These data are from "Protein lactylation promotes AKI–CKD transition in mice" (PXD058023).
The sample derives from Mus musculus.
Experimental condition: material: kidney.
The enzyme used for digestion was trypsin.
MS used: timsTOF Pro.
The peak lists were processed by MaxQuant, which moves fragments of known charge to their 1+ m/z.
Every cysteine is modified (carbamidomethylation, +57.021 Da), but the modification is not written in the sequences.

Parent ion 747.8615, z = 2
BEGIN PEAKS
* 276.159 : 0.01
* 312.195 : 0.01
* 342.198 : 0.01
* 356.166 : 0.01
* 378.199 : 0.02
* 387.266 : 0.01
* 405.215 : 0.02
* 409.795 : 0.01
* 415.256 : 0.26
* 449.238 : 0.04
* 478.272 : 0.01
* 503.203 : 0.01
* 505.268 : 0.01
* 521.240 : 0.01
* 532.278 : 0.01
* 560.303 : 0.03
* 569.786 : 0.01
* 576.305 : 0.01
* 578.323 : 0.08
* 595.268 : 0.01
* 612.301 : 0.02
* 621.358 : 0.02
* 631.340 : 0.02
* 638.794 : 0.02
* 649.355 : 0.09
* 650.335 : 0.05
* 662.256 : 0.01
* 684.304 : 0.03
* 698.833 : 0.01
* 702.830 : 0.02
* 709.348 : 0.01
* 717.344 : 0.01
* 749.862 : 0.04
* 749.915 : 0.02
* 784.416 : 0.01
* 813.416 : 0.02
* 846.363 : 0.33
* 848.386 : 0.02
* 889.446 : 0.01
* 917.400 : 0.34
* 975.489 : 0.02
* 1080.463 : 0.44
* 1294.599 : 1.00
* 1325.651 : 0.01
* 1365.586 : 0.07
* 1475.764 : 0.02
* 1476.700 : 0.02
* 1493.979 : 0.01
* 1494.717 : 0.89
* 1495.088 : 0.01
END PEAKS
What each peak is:
| m/z | ion |
|---|---|
| 405.215 | y3 +TER |
| 846.363 | y6 +YYD |
| 917.400 | y7 +A |
| 1080.463 | y8 +Y |
| 1294.599 | y9 +K(+86.04) |
| 415.256 | b3 +TVK(+86.04) |
| 578.323 | b4 +Y |
| 649.355 | b5 +A |
| 975.489 | b7 +YY |
| 638.794 | y9-H2O++ |
| 560.303 | b4-H2O |
| 631.340 | b5-H2O |
| 387.266 | a3 |
| 621.358 | a5 |
| 1494.717 | p |
| 449.238 | int(K(+86.04)YA) |
| 612.301 | int(K(+86.04)YAY) |
Potential peptides:
#1 TVK(+86.04)YAYYDTER [very likely]
Modified residues: hydroxyisobutyrylation on K3 | Backbone bonds with an ion: 6 of 10 | Protein: Eukaryotic translation initiation factor 3 subunit F (Eif3f, Q9DCH4) | Taxon: Mus musculus